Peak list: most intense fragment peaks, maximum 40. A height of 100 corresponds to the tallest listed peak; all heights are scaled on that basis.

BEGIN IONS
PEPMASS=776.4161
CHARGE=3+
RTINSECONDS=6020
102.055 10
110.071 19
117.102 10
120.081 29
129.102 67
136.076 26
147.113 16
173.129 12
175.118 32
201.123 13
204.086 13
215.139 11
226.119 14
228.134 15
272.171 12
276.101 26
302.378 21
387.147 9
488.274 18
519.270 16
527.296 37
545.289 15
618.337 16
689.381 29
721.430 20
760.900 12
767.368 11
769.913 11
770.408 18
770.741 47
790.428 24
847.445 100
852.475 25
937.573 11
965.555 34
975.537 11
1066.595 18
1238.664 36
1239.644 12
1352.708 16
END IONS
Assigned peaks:
* 175.118 = y(1)
* 215.139 = int IT
* 488.274 = y(9)²⁺
* 519.270 = y(4)
* 545.289 = y(10)²⁺
* 618.337 = y(5)
* 689.381 = y(6)
* 721.430 = b(7)
* 760.900 = b(15)-NH3²⁺
* 770.408 = precursor-H2O³⁺
* 770.741 = precursor-NH3³⁺
* 790.428 = y(7)
* 847.445 = y(8)
* 852.475 = b(8)
* 937.573 = a(9)
* 965.555 = b(9)
* 975.537 = y(9)
* 1066.595 = b(10)
* 1238.664 = b(12)
* 1352.708 = b(13)
Leading candidate: (-17.03)-QAGIRVIMITGDNKGTAVAIC(+57.02)R (prob. 0.99)
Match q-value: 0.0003
Order not shown by the fragments: Q1-I7, G11-D12, A19-C21

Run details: Species listed for the study: Mus musculus and Rattus norvegicus. Sample conditions: material: brain membrane fraction; treatment: none (input membranes); method: Q Exactive HF-X, HCD top25. The peptides result from digestion with trypsin. Fragmentation = HCD.